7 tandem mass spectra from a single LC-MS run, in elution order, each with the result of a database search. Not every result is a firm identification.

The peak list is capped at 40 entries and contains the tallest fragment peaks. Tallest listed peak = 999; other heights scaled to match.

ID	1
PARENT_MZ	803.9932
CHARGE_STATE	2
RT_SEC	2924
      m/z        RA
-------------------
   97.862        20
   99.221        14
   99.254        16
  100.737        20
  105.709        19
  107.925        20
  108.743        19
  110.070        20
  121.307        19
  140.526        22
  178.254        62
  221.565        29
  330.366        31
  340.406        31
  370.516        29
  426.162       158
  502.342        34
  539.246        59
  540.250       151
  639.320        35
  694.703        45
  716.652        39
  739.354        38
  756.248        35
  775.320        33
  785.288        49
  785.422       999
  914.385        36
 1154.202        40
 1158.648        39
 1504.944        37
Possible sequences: unassigned

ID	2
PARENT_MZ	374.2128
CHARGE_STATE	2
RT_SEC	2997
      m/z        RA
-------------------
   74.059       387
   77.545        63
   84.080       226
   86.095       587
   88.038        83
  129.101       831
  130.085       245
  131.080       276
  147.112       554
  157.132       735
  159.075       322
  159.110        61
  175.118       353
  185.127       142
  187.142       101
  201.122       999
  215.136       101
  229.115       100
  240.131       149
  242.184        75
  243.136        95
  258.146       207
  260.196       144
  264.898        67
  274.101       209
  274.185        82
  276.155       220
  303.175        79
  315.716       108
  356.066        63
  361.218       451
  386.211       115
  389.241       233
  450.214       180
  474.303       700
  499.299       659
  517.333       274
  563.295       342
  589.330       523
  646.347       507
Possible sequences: none found

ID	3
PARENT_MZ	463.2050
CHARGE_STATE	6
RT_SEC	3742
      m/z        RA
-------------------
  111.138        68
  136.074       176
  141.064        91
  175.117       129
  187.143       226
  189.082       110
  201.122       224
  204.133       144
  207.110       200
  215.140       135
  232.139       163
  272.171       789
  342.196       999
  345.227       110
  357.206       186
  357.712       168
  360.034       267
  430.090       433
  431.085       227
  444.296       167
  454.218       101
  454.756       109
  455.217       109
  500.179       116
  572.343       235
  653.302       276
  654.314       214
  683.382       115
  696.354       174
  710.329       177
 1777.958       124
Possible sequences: no reliable match

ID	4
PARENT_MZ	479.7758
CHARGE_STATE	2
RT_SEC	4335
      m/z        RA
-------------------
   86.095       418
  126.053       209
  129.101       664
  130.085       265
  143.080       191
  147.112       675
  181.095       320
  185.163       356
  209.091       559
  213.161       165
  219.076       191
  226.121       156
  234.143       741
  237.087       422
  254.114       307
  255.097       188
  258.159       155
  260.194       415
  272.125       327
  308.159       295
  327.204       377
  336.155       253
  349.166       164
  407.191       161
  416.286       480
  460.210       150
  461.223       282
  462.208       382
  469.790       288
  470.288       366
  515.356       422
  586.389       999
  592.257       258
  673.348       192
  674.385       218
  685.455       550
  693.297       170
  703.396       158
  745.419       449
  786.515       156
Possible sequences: none found

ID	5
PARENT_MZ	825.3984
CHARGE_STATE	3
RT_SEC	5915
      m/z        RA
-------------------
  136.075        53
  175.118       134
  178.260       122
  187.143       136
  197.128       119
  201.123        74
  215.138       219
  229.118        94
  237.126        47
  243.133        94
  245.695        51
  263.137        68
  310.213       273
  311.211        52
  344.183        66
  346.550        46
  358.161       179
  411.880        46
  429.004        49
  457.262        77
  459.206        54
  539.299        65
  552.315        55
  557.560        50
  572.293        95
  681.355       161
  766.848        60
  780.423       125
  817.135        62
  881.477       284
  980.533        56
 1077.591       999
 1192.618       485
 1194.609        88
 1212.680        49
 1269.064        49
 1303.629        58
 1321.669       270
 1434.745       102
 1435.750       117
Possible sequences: unknown

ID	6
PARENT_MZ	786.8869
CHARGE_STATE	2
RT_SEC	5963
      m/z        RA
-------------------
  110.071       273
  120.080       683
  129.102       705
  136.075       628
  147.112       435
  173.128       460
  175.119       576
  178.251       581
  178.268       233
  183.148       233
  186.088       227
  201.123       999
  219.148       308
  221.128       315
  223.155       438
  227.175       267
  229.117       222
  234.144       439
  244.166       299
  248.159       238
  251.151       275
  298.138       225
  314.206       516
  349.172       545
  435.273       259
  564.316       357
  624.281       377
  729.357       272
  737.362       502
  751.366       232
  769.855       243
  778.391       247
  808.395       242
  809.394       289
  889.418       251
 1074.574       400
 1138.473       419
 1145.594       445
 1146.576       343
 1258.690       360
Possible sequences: unknown

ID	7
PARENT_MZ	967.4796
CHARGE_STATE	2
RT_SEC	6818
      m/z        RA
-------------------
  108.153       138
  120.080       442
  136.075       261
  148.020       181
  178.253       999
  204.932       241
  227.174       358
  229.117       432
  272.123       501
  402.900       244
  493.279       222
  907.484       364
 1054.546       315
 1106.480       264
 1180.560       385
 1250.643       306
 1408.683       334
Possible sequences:
  SPSPESKEQGFARGGPFR [55%]
  other [45%]
Fragment annotation:
* 907.48 = y8
* 272.12 = b3
* 120.08 = imm F

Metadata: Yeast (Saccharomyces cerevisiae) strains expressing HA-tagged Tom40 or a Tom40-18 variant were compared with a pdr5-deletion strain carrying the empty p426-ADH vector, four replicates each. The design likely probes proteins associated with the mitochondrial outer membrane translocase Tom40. Sample conditions: organism: Saccharomyces cerevisiae. Digestion protease: trypsin. Peptides were fragmented with HCD.